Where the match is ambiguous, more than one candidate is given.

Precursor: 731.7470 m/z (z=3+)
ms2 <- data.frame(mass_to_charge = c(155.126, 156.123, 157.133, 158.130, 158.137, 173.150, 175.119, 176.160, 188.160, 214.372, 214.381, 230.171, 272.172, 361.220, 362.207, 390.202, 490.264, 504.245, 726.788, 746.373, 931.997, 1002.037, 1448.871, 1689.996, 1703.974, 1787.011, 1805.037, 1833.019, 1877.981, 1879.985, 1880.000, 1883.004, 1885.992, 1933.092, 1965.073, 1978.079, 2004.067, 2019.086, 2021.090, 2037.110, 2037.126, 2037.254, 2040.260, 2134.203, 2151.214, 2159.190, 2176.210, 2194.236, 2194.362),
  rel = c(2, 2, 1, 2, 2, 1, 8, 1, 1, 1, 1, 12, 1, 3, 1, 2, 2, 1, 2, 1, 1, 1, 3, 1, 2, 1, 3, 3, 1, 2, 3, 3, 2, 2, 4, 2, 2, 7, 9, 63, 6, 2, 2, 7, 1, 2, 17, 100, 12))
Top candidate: [+229.1629]-C[+57.0215]NLENK[+229.1629]K[+229.1629]EEVSR
Conf.: 90%
Monoisotopic mass: 2192.2192 Da | Matched intensity: 12% | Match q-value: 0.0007 | Protein: Nucleoprotein TPR (TPR, P12270) | Location: 224-235 | Protein's organism: Homo sapiens | Observed mass: 2192.219 Da | Order not fixed by the main ion series: L3-E4, N5-E8, V10-S11
Matched peaks:
y(1) +R 175.119
y(3) +VS 361.220
y(4) +E 490.264
y(10) 1689.996
b(1) +[+229.1629]-C[+57.0215] 390.202
b(2) +N 504.245
b(4) +LE 746.373
b(8) 1703.974
b(9) +E 1833.019
y(11)-NH3 1787.011
a(1) 362.207
cleaved tag 230.171

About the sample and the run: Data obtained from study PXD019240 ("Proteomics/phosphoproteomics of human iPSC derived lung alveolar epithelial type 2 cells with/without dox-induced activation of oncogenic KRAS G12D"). The sample was obtained from Homo sapiens. Digestion was done with trypsin. Which instrument? Q Exactive HF-X. Where isotope peaks gave a fragment's charge, it was converted to its singly charged m/z.